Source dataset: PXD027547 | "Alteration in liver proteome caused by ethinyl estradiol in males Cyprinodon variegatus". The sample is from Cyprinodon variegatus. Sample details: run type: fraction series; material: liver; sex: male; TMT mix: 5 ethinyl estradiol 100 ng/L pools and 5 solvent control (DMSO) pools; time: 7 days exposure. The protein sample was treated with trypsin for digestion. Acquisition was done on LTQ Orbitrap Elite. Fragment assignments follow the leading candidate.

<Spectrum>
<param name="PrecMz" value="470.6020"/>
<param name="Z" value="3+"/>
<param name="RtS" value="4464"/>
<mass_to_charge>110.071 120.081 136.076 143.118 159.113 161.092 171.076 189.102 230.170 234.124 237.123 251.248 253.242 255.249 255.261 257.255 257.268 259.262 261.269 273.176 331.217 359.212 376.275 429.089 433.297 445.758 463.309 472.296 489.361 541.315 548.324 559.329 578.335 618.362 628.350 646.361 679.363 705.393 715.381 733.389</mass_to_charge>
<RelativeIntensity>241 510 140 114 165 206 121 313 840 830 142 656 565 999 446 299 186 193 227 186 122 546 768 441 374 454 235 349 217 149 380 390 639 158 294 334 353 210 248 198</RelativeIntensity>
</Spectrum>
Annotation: 376.275 -> y1 +K(+229.16), 463.309 -> y2 +S, 578.335 -> y3 +D, 359.212 -> b1 +(+229.16)-E, 472.296 -> b2 +L, 559.329 -> b3 +S, 646.361 -> b4 +S, 733.389 -> b5 +S, 541.315 -> b3-H2O, 628.350 -> b4-H2O, 715.381 -> b5-H2O, 331.217 -> a1, 618.362 -> a4, 705.393 -> parent++, 230.170 -> tag ion
Potential peptides:
1) (+229.16)-ELSSSVDSK(+229.16), firm
Chemical formula: C54[13C]8H106N12[15N]2O22 | Mass error: +1.9 ppm | Share of listed intensity explained: 38% | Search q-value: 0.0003 | Protein match: Apolipoprotein Eb (A0A3Q2DAB1) | Taxon: Cyprinodon variegatus | Neutral mass: 1408.784 Da | Stretches of unproven order: none